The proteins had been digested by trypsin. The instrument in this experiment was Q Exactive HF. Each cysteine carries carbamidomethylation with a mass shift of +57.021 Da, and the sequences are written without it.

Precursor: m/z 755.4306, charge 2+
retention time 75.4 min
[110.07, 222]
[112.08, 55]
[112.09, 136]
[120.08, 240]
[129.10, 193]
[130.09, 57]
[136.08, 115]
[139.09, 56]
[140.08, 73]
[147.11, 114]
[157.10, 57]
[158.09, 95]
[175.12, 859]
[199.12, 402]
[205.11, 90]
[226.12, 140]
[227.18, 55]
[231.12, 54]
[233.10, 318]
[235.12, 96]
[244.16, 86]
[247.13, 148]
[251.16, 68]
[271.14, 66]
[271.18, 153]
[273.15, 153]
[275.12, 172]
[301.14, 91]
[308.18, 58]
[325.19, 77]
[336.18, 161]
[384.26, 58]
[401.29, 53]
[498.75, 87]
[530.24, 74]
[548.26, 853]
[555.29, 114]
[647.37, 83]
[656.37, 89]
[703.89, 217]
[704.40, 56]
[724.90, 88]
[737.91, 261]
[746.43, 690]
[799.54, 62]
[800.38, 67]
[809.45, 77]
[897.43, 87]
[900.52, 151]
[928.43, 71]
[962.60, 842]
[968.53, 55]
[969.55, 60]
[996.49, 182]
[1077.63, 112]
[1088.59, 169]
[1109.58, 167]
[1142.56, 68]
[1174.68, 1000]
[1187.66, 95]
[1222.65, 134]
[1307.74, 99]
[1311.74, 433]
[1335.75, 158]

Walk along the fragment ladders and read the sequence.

Precursor at m/z 755.4306 and 2+, hence neutral mass 1508.847 Da.

Reading the y ions from the C-terminus, with water plus a proton (19.018) as the start:
y1 175.12: +156.10 = R
y3 401.29: +226.17 = maybe L/I + L/I
y(n) 799.54: +398.25 = a gap that this step does not resolve
y(n) 962.60: +163.06 = Y
y(n) 1077.63: +115.03 = D
y(n) 1174.68: +97.05 = P
y(n) 1311.74: +137.06 = H
Gap between the last y ion and the whole peptide (MH+): 198.11 = possibly P + T

b series | from N-terminus | start H+ (1.007):
b(n) 199.12: +198.11 = possibly P + T
b(n) 336.18: +137.06 = H
b(n) 548.26: +212.08 = possibly D + P
b(n) 897.43: +349.17 = a gap that this step does not resolve
b(n) 996.49: +99.06 = V
b(n) 1109.58: +113.09 = L/I
b(n) 1222.65: +113.07 = L/I
b(n) 1335.75: +113.10 = L/I
Gap between the last b ion and the whole peptide (MH+, less water): 156.09 = R

The complement of y 799.54 lies 186.11 from b 897.43: possibly S + V

That gives [gap 198.11]HPDY[gap 186.11]VLLLR; these steps do not settle the rest. Read L as L or I.

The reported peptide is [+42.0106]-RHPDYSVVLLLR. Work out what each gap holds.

- [+42.0106]-R: calculated 198.112, observed 198.11
- SV: calculated 186.100, observed 186.11
The whole peptide comes to 1508.846 Da, against 1508.847 measured.

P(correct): 90%
Peak labels: 175.12 -> y1 | 401.29 -> y3 | 799.54 -> y7 | 962.60 -> y8 | 1077.63 -> y9 | 1174.68 -> y10 | 1311.74 -> y11 | 656.37 -> y11++ | 199.12 -> b1 | 336.18 -> b2 | 548.26 -> b4 | 897.43 -> b7 | 996.49 -> b8 | 498.75 -> b8++ | 1109.58 -> b9 | 555.29 -> b9++ | 1222.65 -> b10 | 1335.75 -> b11 | 158.09 -> y1-NH3 | 271.18 -> y2-NH3 | 384.26 -> y3-NH3 | 647.37 -> y11-H2O++ | 530.24 -> b4-H2O | 308.18 -> a2 | 1307.74 -> a11 | 746.43 -> p-H2O++ | 227.18 -> int. LL | 235.12 -> int. HP | 110.07 -> Imm-H | 112.09 -> Imm-R-NH3 | 136.08 -> Imm-Y